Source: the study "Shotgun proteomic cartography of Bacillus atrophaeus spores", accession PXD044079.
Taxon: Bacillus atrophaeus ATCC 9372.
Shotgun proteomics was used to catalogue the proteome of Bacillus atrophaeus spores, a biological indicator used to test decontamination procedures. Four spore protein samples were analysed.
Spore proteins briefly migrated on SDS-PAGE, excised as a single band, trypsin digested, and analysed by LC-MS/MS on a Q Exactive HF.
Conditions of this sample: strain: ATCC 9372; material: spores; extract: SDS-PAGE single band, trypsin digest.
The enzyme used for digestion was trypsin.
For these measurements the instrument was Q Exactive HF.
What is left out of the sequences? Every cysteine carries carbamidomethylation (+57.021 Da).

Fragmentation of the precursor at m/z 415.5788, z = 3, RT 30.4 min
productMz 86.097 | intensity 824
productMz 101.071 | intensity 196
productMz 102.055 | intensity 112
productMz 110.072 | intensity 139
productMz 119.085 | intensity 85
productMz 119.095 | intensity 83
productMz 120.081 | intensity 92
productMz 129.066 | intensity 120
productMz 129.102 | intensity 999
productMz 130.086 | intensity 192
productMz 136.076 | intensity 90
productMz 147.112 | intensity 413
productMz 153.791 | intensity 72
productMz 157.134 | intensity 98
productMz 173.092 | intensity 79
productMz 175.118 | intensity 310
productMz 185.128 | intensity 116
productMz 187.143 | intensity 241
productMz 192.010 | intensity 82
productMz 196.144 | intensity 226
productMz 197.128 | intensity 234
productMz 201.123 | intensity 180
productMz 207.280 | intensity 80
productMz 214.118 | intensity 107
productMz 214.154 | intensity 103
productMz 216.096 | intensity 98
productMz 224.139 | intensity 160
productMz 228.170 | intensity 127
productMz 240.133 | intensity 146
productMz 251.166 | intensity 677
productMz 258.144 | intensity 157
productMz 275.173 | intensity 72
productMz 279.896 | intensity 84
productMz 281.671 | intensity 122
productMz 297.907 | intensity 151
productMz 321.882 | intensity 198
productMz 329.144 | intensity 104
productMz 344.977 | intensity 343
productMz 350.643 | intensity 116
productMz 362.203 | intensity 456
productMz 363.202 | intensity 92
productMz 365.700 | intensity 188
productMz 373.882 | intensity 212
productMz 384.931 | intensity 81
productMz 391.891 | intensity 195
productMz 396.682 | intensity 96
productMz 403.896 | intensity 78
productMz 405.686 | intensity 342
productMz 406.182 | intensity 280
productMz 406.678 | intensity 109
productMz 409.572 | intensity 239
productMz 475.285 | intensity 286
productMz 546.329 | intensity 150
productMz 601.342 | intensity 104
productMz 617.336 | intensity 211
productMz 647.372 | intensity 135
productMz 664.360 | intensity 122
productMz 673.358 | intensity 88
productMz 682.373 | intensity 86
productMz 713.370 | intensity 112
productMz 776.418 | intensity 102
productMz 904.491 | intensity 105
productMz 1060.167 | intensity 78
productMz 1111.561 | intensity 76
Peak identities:
- 147.112: y1
- 275.173: y2
- 362.203: y3
- 475.285: y4
- 546.329: y5
- 647.372: y6
- 776.418: y7
- 129.102: y1-H2O
- 130.086: y1-NH3
- 258.144: y2-NH3
- 173.092: y3-NH3^2+
- 224.139: b2-H2O
- 682.373: b6-NH3
- 101.071: a1
- 214.154: a2
- 409.572: precursor-H2O^3+
- 86.097: Imm-L/I
- 102.055: Imm-E
Proposed sequence: QIVKETALSQK (99%)
Modified residues: none
Molecular formula: C54H97N15O18
Monoisotopic mass: 1243.7136 Da
Precursor error: +0.8 ppm
Explained intensity: 40%
Bonds covered: 7 of 10
From protein: RNA helicase (BATR1942_21115, A0ABM5M4F1)
Species: Bacillus atrophaeus
Stretches of unproven order: Q1-K4